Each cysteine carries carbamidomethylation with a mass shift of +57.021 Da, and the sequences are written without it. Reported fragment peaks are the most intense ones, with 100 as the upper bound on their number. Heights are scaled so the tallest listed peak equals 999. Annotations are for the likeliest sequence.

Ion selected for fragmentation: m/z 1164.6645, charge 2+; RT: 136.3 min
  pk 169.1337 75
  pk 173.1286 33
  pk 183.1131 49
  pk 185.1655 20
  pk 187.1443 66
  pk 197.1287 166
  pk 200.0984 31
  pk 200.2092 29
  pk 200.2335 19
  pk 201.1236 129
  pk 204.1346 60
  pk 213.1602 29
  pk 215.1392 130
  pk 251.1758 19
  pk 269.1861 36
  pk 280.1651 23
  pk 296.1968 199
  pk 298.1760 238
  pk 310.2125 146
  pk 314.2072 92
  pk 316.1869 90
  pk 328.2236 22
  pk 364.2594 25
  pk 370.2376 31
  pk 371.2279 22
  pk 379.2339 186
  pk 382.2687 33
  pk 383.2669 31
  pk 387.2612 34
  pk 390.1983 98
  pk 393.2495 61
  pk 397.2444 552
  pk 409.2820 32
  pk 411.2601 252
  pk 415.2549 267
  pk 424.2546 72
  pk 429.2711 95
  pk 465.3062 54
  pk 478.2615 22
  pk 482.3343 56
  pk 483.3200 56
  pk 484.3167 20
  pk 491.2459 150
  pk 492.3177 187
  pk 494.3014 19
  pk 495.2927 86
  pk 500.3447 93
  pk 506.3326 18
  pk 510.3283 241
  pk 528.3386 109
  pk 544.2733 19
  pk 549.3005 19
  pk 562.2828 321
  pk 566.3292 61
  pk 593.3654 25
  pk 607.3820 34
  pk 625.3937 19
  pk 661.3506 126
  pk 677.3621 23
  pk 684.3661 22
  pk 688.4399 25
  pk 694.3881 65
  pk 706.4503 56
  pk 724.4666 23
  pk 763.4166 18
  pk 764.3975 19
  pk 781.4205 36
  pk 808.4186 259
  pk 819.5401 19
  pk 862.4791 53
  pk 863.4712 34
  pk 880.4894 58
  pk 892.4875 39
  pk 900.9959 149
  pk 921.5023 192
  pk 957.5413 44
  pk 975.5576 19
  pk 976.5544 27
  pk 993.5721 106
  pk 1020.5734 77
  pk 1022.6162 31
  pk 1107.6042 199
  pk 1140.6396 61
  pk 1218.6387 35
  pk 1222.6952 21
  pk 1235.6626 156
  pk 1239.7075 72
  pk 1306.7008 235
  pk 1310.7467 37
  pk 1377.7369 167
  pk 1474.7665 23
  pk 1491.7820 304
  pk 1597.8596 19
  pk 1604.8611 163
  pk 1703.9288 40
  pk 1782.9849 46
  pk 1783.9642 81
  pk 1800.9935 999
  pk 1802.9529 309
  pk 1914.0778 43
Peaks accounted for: 169.1337 (internal PV-CO), 173.1286 (a2), 183.1131 (b2-H2O), 185.1655 (internal VL-CO), 187.1443 (internal TL-CO), 197.1287 (internal PV), 201.1236 (b2), 204.1346 (y2), 213.1602 (internal VL), 215.1392 (internal TL), 296.1968 (b3-H2O), 298.1760 (internal TLT-H2O), 310.2125 (internal LPV), 314.2072 (b3), 316.1869 (internal TLT), 328.2236 (internal LTL), 387.2612 (a4), 390.1983 (y4), 397.2444 (b4-H2O), 411.2601 (internal TLPV), 415.2549 (b4), 424.2546 (internal PVLN), 429.2711 (internal TLTL), 491.2459 (y5), 495.2927 (internal PVLNA), 500.3447 (a5), 510.3283 (b5-H2O), 528.3386 (b5), 544.2733 (y6-H2O), 562.2828 (y6), 566.3292 (internal PVLNAA), 607.3820 (b6-H2O), 625.3937 (b6), 661.3506 (y7), 706.4503 (b7-H2O), 724.4666 (b7), 808.4186 (y8), 819.5401 (b8-H2O), 892.4875 (y18-NH3²⁺), 900.9959 (y18²⁺), 921.5023 (y9), 957.5413 (y19²⁺), 1020.5734 (y10), 1022.6162 (b10), 1107.6042 (y11), 1218.6387 (y12-NH3), 1235.6626 (y12), 1306.7008 (y13), 1377.7369 (y14), 1474.7665 (y15-NH3), 1491.7820 (y15), 1604.8611 (y16), 1703.9288 (y17), 1782.9849 (y18-H2O), 1783.9642 (y18-NH3), 1800.9935 (y18), 1914.0778 (y19)
Peptide call: VTLTLPVLNAAQSVIFVATGEGK (0.99)
Chemical formula: C106H178N26O32; Error: +1.9 ppm; Intensity explained: 78%; Order not fixed by the main ion series: V1-T2, G20-E21, G22-K23

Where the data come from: The sample was taken from Rattus norvegicus. Sample details: strain: Sprague-Dawley; material: liver; treatment: none (standard diet alone); dose: 0 mg/kg body weight; medium: standard diet; time: 12 weeks. Proteins were digested with trypsin. These are HCD spectra acquired on Q Exactive.